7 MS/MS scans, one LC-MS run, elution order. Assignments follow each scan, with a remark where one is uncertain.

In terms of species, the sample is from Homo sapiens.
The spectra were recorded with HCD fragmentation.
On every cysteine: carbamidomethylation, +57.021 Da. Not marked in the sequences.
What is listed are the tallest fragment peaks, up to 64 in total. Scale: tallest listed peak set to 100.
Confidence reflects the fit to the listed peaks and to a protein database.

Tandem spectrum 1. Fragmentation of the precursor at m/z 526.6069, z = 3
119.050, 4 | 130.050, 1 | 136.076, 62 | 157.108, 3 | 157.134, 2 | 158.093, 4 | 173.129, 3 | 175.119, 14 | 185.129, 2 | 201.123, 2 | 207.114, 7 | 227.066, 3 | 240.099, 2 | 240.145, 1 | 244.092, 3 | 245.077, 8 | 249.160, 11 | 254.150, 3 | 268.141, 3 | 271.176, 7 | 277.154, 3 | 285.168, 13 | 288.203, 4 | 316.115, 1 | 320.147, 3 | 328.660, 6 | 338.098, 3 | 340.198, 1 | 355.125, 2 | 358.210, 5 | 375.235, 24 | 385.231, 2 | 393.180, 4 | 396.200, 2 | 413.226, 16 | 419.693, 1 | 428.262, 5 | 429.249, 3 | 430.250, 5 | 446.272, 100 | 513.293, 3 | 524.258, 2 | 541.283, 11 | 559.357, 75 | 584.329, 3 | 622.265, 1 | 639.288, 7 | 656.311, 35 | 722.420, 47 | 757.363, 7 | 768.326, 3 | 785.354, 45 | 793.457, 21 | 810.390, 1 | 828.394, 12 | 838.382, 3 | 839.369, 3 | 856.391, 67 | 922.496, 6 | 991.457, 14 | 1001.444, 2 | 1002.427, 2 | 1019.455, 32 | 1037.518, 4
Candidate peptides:
  RQQQDEAYLASLR - 0.99
Intensity explained: 96%
Annotated peaks:
- 446.272: y4
- 559.357: y5
- 856.391: b7
- 136.076: immonium Y
- 722.420: y6
- 785.354: b6
- 656.311: b5
- 1019.455: b8
- 375.235: y3
- 793.457: y7
- 413.226: b3
- 991.457: a8
- 175.119: y1
- 285.168: b2
- 828.394: a7
- 541.283: b4
- 249.160: internal-YL-CO
- 245.077: internal-DE
- 757.363: a6
- 271.176: y2-NH3
- 639.288: b5-NH3
- 207.114: b3^2+
- 328.660: b5^2+
- 922.496: y8
- 428.262: y4-H2O
- 358.210: y3-NH3
- 1037.518: y9
- 393.180: b6^2+
- 158.093: y1-NH3
- 288.203: y2
- 173.129: internal-SL-CO
- 839.369: b7-NH3
- 429.249: y4-NH3
- 513.293: a4
- 277.154: internal-YL
- 227.066: internal-DE-H2O
- 157.108: y1-H2O
- 268.141: b2-NH3
- 320.147: b5-NH3^2+
- 768.326: b6-NH3
- 244.092: internal-QD
- 838.382: b7-H2O
- 385.231: a3
- 524.258: b4-NH3
- 185.129: internal-LA
- 201.123: internal-SL
- 157.134: internal-LA-CO
- 1001.444: b8-H2O
- 1002.427: b8-NH3
- 396.200: b3-NH3
- 316.115: internal-DEA
- 419.693: b7-H2O^2+

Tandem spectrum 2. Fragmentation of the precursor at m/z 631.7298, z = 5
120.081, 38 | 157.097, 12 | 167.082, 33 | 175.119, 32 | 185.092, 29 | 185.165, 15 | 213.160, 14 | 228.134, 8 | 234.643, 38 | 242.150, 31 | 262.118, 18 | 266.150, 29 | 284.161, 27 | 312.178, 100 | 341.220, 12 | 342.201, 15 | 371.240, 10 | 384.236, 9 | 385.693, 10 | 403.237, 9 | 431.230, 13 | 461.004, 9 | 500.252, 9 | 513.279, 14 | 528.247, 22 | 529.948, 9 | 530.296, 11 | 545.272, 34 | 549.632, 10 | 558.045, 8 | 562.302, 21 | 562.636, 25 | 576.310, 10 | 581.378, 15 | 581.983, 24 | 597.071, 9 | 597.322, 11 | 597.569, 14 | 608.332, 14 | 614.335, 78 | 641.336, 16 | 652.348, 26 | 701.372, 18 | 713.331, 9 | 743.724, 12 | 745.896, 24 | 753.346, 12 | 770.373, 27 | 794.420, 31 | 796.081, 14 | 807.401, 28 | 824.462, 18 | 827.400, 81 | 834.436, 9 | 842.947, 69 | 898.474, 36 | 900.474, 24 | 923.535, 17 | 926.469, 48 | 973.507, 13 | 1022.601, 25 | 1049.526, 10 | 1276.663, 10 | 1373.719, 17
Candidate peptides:
  RLNEQEGVPSVFNPPPSRPLQVNTADHR - 0.99
Intensity explained: 62%
Annotated peaks:
- 312.178: y2
- 827.400: b7
- 842.947: y15^2+
- 926.469: b8
- 120.081: immonium F
- 898.474: a8
- 545.272: internal-PSVFN
- 167.082: internal-PS-H2O
- 175.119: y1
- 794.420: y14^2+
- 242.150: internal-LQ
- 266.150: internal-VPS-H2O
- 185.092: internal-PS
- 770.373: b6
- 284.161: internal-VPS
- 562.636: y15^3+ 13C
- 745.896: y13^2+
- 562.302: y15^3+
- 262.118: internal-FN
- 641.336: b5
- 513.279: b4
- 431.230: internal-PSVF
- 973.507: y17^2+
- 753.346: b6-NH3
- 743.724: y20^3+
- 157.097: internal-GV
- 341.220: internal-LQV
- 385.693: b6^2+
- 384.236: b3
- 529.948: y14^3+
- 834.436: y15-NH3^2+
- 713.331: y6
- 228.134: internal-LN

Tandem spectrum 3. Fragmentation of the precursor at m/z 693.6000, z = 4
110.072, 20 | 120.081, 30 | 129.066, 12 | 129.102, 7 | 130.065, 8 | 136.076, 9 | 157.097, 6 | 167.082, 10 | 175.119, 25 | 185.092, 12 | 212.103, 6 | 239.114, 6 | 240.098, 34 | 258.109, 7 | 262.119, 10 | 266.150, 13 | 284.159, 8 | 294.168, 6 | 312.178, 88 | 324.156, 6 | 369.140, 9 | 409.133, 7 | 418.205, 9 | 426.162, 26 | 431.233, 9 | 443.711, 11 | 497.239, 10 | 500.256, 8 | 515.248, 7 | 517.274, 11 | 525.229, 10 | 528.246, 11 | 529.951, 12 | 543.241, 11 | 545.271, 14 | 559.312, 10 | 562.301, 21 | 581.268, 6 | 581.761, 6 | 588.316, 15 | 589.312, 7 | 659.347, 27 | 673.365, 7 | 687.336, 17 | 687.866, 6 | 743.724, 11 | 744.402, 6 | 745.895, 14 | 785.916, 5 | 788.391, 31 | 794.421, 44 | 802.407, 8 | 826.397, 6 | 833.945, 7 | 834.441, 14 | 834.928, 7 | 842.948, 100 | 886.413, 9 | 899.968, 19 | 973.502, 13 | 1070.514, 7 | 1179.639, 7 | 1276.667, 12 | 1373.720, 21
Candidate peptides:
  EQEGVPSVFNPPPSRPLQVNTADHR - 0.90
Intensity explained: 66%
Annotated peaks:
- 842.948: y15^2+
- 312.178: y2
- 794.421: y14^2+
- 240.098: b2-H2O
- 120.081: immonium F
- 426.162: b4-H2O
- 175.119: y1
- 562.301: y15^3+
- 110.072: immonium H
- 899.968: y16^2+
- 745.895: y13^2+
- 545.271: internal-PSVFN
- 834.441: y15-NH3^2+
- 266.150: internal-VPS-H2O
- 973.502: y17^2+
- 529.951: y14^3+
- 185.092: internal-PS
- 543.241: b5
- 743.724: y20^3+
- 167.082: internal-PS-H2O
- 525.229: b5-H2O
- 262.119: internal-FN
- 369.140: b3-H2O
- 284.159: internal-VPS
- 258.109: b2
- 833.945: y15-H2O^2+
- 129.102: internal-GV-CO
- 515.248: a5
- 294.168: y2-H2O
- 826.397: b8
- 212.103: internal-NP
- 157.097: internal-GV
- 785.916: y14-NH3^2+

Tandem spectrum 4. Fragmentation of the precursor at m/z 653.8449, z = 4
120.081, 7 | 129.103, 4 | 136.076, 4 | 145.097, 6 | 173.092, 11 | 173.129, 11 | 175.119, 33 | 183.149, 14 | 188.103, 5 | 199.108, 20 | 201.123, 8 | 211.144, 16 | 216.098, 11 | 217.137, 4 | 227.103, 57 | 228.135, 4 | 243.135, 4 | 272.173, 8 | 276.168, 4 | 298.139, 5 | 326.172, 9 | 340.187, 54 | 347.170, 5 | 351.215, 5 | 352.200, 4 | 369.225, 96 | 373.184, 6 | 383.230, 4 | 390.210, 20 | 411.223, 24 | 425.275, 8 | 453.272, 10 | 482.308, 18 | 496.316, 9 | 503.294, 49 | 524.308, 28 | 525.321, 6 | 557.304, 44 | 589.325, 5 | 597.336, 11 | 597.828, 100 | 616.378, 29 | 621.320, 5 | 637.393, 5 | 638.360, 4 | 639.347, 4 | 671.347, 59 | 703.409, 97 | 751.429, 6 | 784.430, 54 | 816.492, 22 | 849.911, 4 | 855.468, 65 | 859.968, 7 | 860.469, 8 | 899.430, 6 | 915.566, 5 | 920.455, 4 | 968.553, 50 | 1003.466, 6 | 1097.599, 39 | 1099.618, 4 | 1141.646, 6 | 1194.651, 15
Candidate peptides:
  NGTLSREDFQRIPELAINPLGDR as its M+1 isotope - 0.80
  N[Deamidated]GTLSREDFQRIPELAINPLGDR - 0.05
Annotated peaks (top candidate):
- 597.828: y11^2+
- 855.468: y8
- 671.347: y6
- 340.187: internal-IPE
- 784.430: y7
- 968.553: y9
- 557.304: y5
- 1097.599: y10
- 175.119: y1
- 524.308: internal-PELAI
- 411.223: internal-PELA
- 1194.651: y11
- 453.272: internal-IPEL
- 120.081: immonium F
- 373.184: internal-SRE
- 347.170: y3

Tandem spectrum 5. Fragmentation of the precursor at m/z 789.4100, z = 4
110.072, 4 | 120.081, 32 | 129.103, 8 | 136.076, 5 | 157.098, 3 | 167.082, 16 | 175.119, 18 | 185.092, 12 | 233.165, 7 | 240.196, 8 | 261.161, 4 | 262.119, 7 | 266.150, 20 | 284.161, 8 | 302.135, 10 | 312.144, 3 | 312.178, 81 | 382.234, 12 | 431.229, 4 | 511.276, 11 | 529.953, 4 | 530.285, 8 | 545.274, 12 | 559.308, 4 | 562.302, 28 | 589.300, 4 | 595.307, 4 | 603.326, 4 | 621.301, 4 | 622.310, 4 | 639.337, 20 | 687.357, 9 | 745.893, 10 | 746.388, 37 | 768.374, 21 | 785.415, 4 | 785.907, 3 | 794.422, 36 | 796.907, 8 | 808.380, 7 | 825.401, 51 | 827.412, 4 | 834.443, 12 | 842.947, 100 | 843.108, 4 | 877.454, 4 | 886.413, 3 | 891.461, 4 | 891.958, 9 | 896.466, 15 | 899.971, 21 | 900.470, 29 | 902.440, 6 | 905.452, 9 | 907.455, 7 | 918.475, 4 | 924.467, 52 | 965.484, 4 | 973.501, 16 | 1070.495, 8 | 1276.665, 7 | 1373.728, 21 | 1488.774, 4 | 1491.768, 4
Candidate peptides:
  RLNEQEGVPSVFNPPPSRPLQVNTADHR - 0.90
Intensity explained: 61%
Annotated peaks:
- 842.947: y15^2+
- 312.178: y2
- 924.467: y25^3+
- 794.422: y14^2+
- 120.081: immonium F
- 900.470: y16^2+ 13C
- 562.302: y15^3+
- 899.971: y16^2+
- 266.150: internal-VPS-H2O
- 175.119: y1
- 167.082: internal-PS-H2O
- 973.501: y17^2+
- 834.443: y15-NH3^2+
- 545.274: internal-PSVFN
- 185.092: internal-PS
- 745.893: y13^2+
- 530.285: y14^3+ 13C
- 284.161: internal-VPS
- 129.103: internal-GV-CO
- 262.119: internal-FN
- 529.953: y14^3+
- 110.072: immonium H
- 891.461: y16-NH3^2+
- 431.229: internal-PSVF
- 785.415: y14-H2O^2+
- 157.098: internal-GV
- 785.907: y14-NH3^2+

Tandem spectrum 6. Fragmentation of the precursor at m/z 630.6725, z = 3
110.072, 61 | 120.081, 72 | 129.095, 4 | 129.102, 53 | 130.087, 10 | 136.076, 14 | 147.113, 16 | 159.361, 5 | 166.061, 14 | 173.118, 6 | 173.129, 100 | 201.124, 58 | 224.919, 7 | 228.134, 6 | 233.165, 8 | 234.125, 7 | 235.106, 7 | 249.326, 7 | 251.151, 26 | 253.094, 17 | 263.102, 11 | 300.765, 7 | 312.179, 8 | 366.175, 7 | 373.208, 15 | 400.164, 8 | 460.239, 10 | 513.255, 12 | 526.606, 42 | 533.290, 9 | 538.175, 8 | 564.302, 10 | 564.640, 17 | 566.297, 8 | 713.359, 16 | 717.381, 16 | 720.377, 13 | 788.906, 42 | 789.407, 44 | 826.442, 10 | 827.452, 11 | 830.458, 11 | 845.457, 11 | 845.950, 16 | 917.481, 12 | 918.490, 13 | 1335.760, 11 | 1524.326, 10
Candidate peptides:
  TVIHDFLFSLKESPEK - 0.99
Intensity explained: 75%
Annotated peaks:
- 173.129: a2
- 120.081: immonium F
- 110.072: immonium H
- 201.124: b2
- 129.102: y1-H2O
- 789.407: y13^2+ 13C
- 788.906: y13^2+
- 251.151: internal-IH
- 253.094: internal-HD
- 713.359: b6
- 717.381: y6
- 147.113: y1
- 373.208: y3
- 720.377: y12^2+
- 918.490: y8 13C
- 917.481: y8
- 263.102: internal-DF
- 845.457: y14^2+
- 830.458: y7
- 827.452: b7 13C
- 130.087: y1-NH3
- 460.239: y4
- 826.442: b7
- 566.297: b5
- 400.164: internal-HDF
- 366.175: internal-IHD
- 235.106: internal-FS

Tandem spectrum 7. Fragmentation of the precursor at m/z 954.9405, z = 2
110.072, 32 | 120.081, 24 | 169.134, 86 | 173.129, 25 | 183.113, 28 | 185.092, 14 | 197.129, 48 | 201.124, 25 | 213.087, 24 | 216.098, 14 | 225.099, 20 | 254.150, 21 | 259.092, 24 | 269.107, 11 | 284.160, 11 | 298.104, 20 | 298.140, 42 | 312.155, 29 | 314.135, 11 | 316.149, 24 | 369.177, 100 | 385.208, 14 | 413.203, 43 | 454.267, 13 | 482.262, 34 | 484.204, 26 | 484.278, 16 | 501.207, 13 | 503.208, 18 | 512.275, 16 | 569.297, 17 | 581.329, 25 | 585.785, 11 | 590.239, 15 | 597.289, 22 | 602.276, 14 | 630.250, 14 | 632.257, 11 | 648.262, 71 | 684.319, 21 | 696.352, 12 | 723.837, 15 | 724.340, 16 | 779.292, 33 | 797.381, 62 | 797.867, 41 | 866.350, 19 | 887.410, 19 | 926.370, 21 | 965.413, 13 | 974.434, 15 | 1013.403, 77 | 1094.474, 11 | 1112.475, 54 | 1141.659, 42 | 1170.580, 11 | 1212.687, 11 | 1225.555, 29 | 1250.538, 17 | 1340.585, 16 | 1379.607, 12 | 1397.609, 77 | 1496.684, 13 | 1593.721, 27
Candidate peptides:
  VTDPVGDIVSFMHSFEE - 0.99
Intensity explained: 74%
Annotated peaks:
- 369.177: internal-DPVG
- 169.134: internal-PV-CO
- 1397.609: y12
- 1013.403: y8
- 648.262: y5
- 1112.475: y9
- 197.129: internal-PV
- 413.203: b4
- 298.140: b3-H2O
- 482.262: internal-PVGDI
- 779.292: y6
- 110.072: immonium H
- 1225.555: y10
- 312.155: internal-DPV
- 183.113: b2-H2O
- 1593.721: y14
- 173.129: a2
- 201.124: b2
- 581.329: internal-PVGDIV
- 259.092: y2-H2O
- 120.081: immonium F
- 213.087: internal-DP
- 316.149: b3
- 684.319: b7
- 254.150: internal-PVG
- 926.370: y7
- 225.099: internal-HS
- 503.208: internal-SFMH
- 569.297: b6
- 1340.585: y11
- 512.275: b5
- 484.278: a5
- 385.208: a4
- 185.092: internal-DP-CO
- 630.250: y5-H2O
- 501.207: internal-HSFE
- 1496.684: y13
- 1379.607: y12-H2O
- 1094.474: y9-H2O
- 314.135: internal-TDP
- 269.107: internal-MH